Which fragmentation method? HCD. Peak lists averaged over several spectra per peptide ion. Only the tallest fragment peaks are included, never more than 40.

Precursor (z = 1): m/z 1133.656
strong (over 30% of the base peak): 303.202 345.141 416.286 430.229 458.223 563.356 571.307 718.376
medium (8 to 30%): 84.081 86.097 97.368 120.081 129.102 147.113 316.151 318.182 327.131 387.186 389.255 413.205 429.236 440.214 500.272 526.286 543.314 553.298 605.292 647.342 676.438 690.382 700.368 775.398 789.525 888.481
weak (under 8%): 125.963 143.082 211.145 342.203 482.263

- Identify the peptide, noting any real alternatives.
  AASDLIFLGVK, probability 99%

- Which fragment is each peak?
  458.223 b5, 563.356 y5, 416.286 y4, 571.307 b6, 303.202 y3, 718.376 b7, 345.141 b4, 430.229 a5, 86.097 imm(L/I), 147.113 y1, 387.186 ASDL internal, 676.438 y6, 888.481 b9, 553.298 b6-H2O, 129.102 y1-H2O, 440.214 b5-H2O, 543.314 a6, 316.151 SDL internal, 700.368 b7-H2O, 690.382 a7, 429.236 SDLI internal, 789.525 y7, 318.182 FLG internal, 84.081 imm(K-NH3), 120.081 imm(F), 342.203 DLI internal, 143.082 b2